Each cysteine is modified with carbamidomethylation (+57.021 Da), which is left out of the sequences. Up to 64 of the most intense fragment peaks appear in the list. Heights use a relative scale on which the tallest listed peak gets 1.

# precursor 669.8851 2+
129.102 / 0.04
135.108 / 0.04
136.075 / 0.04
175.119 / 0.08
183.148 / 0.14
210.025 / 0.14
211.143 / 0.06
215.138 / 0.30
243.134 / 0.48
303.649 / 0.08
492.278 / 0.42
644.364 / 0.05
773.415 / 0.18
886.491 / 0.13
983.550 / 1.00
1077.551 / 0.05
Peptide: ELIPLEQEVLR (prob. 0.99)
Modifications: none
Share of listed intensity explained: 88%
Backbone bonds with an ion: 6 of 10
Protein match: Medium-chain specific acyl-CoA dehydrogenase, mitochondrial (RAM_43140, A0A9R0P6H4)
Protein positions: 23-33
Species: Amycolatopsis mediterranei
Fragment ions: 175.119: y1, 183.148: int IP-CO, 211.143: int IP, 215.138: a2, 243.134: b2, 492.278: y8(2+), 644.364: y5, 773.415: y6, 886.491: y7, 983.550: y8

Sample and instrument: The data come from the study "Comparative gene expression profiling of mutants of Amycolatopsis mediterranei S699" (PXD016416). Organism: Amycolatopsis mediterranei S699. The sample: material: cells. The protease used was trypsin. Instrument for these spectra: Q Exactive.